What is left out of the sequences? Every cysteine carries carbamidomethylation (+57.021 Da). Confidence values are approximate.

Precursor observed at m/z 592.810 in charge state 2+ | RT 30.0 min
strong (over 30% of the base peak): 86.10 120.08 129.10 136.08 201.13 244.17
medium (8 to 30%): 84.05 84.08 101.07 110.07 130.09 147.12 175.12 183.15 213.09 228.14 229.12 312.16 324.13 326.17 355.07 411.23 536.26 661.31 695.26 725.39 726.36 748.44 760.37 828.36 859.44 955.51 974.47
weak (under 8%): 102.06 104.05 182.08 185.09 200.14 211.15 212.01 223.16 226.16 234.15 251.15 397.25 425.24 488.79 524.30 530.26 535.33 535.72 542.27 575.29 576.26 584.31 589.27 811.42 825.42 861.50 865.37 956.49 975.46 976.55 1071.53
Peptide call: LPDVVMNGDPK
Estimated probability: 99%
Modifications: none | Calculated monoisotopic mass: 1183.5907 Da | Explained intensity: 48% | Backbone bonds with an ion: 8 of 10 | Taxon: Homo sapiens | Neutral mass: 1183.605 Da | Termini: one end was not made by the enzyme | Order not shown by the fragments: N7-D9
Labelled peaks:
84.08  immonium K-NH3
86.10  immonium L/I
104.05  immonium M
129.10  y1-H2O+
130.09  y1-NH3+
147.12  y1+
183.15  a2+
211.15  b2+
226.16  y2-H2O+
244.17  y2+
312.16  internal PDV
326.17  b3+
397.25  a4+
425.24  b4+
530.26  y5+
536.26  y10++
542.27  internal PDVVM
661.31  y6+
760.37  y7+
859.44  y8+
974.47  y9+
1071.53  y10+

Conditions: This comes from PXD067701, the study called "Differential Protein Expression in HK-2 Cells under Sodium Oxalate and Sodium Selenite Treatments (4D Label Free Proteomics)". Sample source (organism): Homo sapiens. Conditions of this sample: strain: HK-2; material: cells. The protein sample was treated with trypsin for digestion. The peptide ions were fragmented by HCD; the mass spectrometer was Q Exactive.